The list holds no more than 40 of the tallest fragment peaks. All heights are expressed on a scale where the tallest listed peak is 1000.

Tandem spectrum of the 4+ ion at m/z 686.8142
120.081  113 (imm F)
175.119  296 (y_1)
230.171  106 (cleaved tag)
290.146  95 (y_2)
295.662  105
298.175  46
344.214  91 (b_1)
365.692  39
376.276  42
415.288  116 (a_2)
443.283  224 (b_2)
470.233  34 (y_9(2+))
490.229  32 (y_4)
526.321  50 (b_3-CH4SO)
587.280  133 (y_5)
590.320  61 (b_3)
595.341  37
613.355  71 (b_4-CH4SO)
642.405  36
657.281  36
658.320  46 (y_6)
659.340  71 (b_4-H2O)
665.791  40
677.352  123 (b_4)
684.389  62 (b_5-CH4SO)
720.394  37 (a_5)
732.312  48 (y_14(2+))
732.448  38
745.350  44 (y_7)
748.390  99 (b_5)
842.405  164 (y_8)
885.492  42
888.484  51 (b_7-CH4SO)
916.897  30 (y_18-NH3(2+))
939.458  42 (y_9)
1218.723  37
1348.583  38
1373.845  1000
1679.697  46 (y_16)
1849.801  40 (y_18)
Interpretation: (tmt)-NVM(ox)SAFGLTDDQVSGPPSAPAEDR + a calcium ion in place of two protons (+37.947 Da) (site open), 90%

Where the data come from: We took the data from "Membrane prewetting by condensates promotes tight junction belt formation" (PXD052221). The sample was taken from Canis lupus familiaris. Recorded for this sample: strain: MDCK-II. Digestion enzyme: trypsin. Data were collected on Orbitrap Fusion Lumos.